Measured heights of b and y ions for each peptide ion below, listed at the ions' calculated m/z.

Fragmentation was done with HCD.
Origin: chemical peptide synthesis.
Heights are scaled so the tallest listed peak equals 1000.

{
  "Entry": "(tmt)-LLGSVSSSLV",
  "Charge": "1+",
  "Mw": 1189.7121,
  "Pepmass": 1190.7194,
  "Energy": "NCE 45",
  "peaks": {"231.170": [10, "y2"], "343.254": [1000, "b1"], "456.338": [350, "b2"], "513.360": [430, "b3"], "600.392": [270, "b4"], "699.460": [50, "b5"], "786.492": [50, "b6"]}
}

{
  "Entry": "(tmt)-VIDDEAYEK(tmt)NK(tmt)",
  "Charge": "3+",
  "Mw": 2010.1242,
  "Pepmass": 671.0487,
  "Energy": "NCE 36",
  "peaks": {"329.239": [880, "b1"], "376.276": [290, "y1"], "424.292": [510, "y3^2"], "442.323": [290, "b2"], "488.813": [180, "y4^2"], "490.319": [380, "y2"], "557.350": [760, "b3"], "570.345": [240, "y5^2"], "605.863": [420, "y6^2"], "670.385": [950, "y7^2"], "672.377": [760, "b4"], "727.898": [720, "y8^2"], "761.414": [190, "b9^2"], "785.412": [470, "y9^2"], "801.419": [420, "b5"], "818.435": [170, "b10^2"], "841.954": [1000, "y10^2"], "847.577": [170, "y3"], "872.456": [350, "b6"], "976.619": [180, "y4"], "1035.520": [160, "b7"], "1139.682": [150, "y5"], "1164.562": [250, "b8"], "1210.720": [70, "y6"], "1339.762": [50, "y7"], "1569.816": [50, "y9"], "1682.900": [60, "y10"]}
}

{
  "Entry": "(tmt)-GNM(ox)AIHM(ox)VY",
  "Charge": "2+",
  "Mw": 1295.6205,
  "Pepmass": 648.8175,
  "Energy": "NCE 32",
  "peaks": {"182.081": [40, "y1"], "281.150": [10, "y2"], "401.235": [30, "b2"], "428.185": [80, "y3"], "435.229": [1000, "b6^2"], "508.746": [730, "b7^2"], "548.270": [60, "b3"], "558.281": [160, "b8^2"], "565.244": [160, "y4"], "619.307": [370, "b4"], "678.328": [10, "y5"], "732.391": [720, "b5"], "869.450": [140, "b6"]}
}

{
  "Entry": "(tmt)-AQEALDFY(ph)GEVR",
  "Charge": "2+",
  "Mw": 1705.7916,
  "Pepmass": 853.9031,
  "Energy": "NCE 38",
  "peaks": {"175.119": [880, "y1"], "274.187": [1000, "y2"], "301.207": [650, "b1"], "403.230": [50, "y3"], "429.266": [450, "b2"], "460.251": [120, "y4"], "558.308": [620, "b3"], "629.346": [550, "b4"], "703.281": [60, "y5"], "742.430": [280, "b5"], "850.349": [760, "y6"], "857.457": [880, "b6"], "965.376": [130, "y7"], "1004.525": [140, "b7"], "1078.460": [70, "y8"], "1149.498": [130, "y9"], "1247.555": [30, "b8"], "1278.540": [20, "y10"], "1304.576": [30, "b9"], "1433.619": [60, "b10"], "1532.687": [30, "b11"]}
}

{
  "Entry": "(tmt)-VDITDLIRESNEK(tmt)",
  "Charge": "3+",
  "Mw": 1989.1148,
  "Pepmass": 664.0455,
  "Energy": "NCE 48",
  "peaks": {"253.163": [110, "y2^2"], "329.239": [300, "b1"], "376.276": [360, "y1"], "444.266": [1000, "b2"], "496.272": [20, "y6^2"], "505.318": [110, "y2"], "552.814": [20, "y7^2"], "557.350": [190, "b3"], "578.350": [10, "b8^2"], "609.356": [150, "y8^2"], "619.361": [70, "y3"], "658.397": [110, "b4"], "666.870": [20, "y9^2"], "706.393": [140, "y4"], "717.393": [20, "y10^2"], "773.424": [780, "b5"], "773.936": [50, "y11^2"], "831.449": [20, "y12^2"], "835.436": [100, "y5"], "886.508": [140, "b6"], "991.537": [10, "y6"], "999.592": [30, "b7"]}
}

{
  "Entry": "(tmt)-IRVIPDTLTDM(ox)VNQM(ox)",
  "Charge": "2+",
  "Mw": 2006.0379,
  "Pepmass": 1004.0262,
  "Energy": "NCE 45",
  "peaks": {"166.053": [293, "y1"], "294.112": [69, "y2"], "343.254": [500, "b1"], "499.355": [621, "b2"], "512.821": [517, "b7^2"], "569.363": [241, "b8^2"], "598.424": [241, "b3"], "619.887": [121, "b9^2"], "677.401": [862, "b10^2"], "711.508": [276, "b4"], "923.588": [1000, "b6"], "1024.635": [190, "b7"], "1353.794": [190, "b10"]}
}

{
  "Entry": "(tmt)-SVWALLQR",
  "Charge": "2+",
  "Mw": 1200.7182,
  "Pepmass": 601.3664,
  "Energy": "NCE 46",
  "peaks": {"175.119": [670, "y1"], "303.178": [100, "y2"], "317.202": [490, "b1"], "416.262": [600, "y3"], "529.346": [70, "y4"], "600.383": [100, "y5"], "602.350": [710, "b3"], "673.387": [1000, "b4"], "786.462": [330, "y6"], "885.531": [60, "y7"], "899.555": [20, "b6"]}
}

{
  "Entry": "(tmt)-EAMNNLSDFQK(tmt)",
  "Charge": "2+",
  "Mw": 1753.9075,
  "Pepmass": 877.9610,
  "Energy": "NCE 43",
  "peaks": {"359.213": [1000, "b1"], "376.276": [470, "y1"], "430.250": [730, "b2"], "504.334": [170, "y2"], "561.290": [290, "b3"], "651.403": [280, "y3"], "675.333": [290, "b4"], "766.430": [60, "y4"], "789.376": [290, "b5"], "853.462": [90, "y5"], "902.460": [70, "b6"], "966.546": [40, "y6"], "989.492": [30, "b7"], "1080.589": [20, "y7"], "1104.519": [110, "b8"], "1194.632": [20, "y8"], "1251.588": [10, "b9"], "1379.646": [10, "b10"], "1396.709": [10, "y10"]}
}

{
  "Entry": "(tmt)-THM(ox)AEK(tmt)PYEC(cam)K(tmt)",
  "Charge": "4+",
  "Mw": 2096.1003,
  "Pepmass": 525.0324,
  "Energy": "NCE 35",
  "peaks": {"234.642": [450, "b2^2"], "268.657": [70, "y2^2"], "308.160": [790, "b3^2"], "331.218": [220, "b1"], "343.678": [310, "b4^2"], "376.276": [400, "y1"], "391.555": [550, "b6^3"], "408.200": [240, "b5^2"], "414.710": [40, "y4^2"], "423.906": [50, "b7^3"], "463.236": [390, "y5^2"], "468.277": [1000, "b2"], "521.274": [60, "b9^3"], "536.306": [850, "y2"], "586.829": [470, "b6^2"], "615.312": [40, "b3"], "641.865": [580, "y6^2"], "665.349": [810, "y3"], "706.386": [420, "y7^2"], "716.887": [40, "b8^2"], "741.905": [550, "y8^2"], "815.392": [80, "b5"], "828.412": [440, "y4"], "925.465": [850, "y5"]}
}

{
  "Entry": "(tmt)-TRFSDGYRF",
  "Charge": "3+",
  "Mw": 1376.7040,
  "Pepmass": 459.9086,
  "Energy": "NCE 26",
  "peaks": {"166.086": [150, "y1"], "244.163": [170, "b2^2"], "317.697": [30, "b3^2"], "322.187": [30, "y2"], "331.218": [20, "b1"], "361.213": [40, "b4^2"], "418.727": [1000, "b5^2"], "447.238": [190, "b6^2"], "485.251": [60, "y3"], "528.769": [270, "b7^2"], "542.272": [840, "y4"], "657.299": [230, "y5"], "744.331": [200, "y6"], "891.400": [80, "y7"]}
}